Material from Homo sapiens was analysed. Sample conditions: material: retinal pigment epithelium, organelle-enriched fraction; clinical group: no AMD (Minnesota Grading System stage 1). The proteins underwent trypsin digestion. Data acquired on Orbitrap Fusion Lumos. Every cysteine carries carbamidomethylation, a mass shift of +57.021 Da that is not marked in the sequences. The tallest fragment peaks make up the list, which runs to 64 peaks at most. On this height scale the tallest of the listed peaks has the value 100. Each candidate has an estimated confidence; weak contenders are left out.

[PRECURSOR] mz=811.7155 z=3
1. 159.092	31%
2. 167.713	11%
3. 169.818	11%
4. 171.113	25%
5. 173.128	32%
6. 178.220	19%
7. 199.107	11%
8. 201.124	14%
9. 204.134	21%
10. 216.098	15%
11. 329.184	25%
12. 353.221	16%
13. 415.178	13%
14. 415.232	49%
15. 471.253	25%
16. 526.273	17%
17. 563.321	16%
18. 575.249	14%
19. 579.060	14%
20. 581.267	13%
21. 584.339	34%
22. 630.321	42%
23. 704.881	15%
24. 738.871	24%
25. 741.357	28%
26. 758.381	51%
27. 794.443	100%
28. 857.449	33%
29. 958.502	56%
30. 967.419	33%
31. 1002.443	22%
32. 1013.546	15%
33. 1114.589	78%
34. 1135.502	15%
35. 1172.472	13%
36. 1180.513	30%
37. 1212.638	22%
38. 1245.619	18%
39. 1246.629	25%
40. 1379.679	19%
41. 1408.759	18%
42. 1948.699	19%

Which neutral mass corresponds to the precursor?
2432.125 Da, from (m/z − 1.00728) × 3.

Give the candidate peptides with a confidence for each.
PTSESKEDQWMGVTVQSQGPGGK
Assignment confidence: very high

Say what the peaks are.
y12 (1114.589), y10 (958.502), y8 (758.381), y5 (415.232), b6 (630.321), y9 (857.449), int. VT-CO (173.128), Imm-W (159.092), y8-NH3 (741.357), int. TVQ (329.184), a2 (171.113), y13 isotope (1246.629), b9 (1002.443), y2 (204.134), y13 (1245.619), b22-NH3^2+ (1135.502), int. QS (216.098), int. VT (201.124), b4 (415.178), b2 (199.107)

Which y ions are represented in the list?
y2, y5, y8, y9, y10, y12 and y13.

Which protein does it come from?
Integrin alpha-6 (ITGA6, P23229), residues 105 to 127.